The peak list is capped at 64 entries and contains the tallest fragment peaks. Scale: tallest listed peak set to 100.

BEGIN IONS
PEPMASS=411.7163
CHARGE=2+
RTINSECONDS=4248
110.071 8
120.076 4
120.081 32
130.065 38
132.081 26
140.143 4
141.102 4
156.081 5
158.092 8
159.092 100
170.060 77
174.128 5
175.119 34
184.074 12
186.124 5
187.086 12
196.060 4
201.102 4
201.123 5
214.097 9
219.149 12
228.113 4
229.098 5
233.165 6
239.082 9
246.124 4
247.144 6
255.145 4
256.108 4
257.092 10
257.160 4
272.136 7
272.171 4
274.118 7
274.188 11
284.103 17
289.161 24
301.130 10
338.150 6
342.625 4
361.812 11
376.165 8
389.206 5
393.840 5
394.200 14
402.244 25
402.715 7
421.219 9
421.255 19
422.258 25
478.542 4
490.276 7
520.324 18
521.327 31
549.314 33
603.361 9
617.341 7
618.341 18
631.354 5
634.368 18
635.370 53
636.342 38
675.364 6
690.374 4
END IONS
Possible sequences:
- WSFIGGR | 99%
Formula: C39H55N11O9; Matched intensity: 35%; Bond coverage: 5 of 6; Species: Phaffia rhodozyma; Measured neutral mass: 821.418 Da
Explained peaks: y1 175.119, y3 289.161, y4 402.244, y5 549.314, y6 636.342, b2 274.118, y1-17 158.092, y3-17 272.136, b2-18 256.108, a2 246.124, prec-18^2 402.715, imm F 120.081, imm W 159.092

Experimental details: The analysed material came from Phaffia rhodozyma. Proteins were extracted from 12 h cultures in urea buffer, alkylated with iodoacetamide, digested with trypsin and desalted on C18. K-ε-GG peptides were enriched by antibody. Analysis used nanoLC C18 on a Q Exactive HF-X in positive mode, DDA top20 with HCD. Conditions of this sample: strain: CBS 6938; genotype: wild type; material: cells; time: 12 h culture; extract: K-ε-GG ubiquitin remnant peptide enrichment. The digestion used trypsin. Acquired on Q Exactive HF-X with HCD.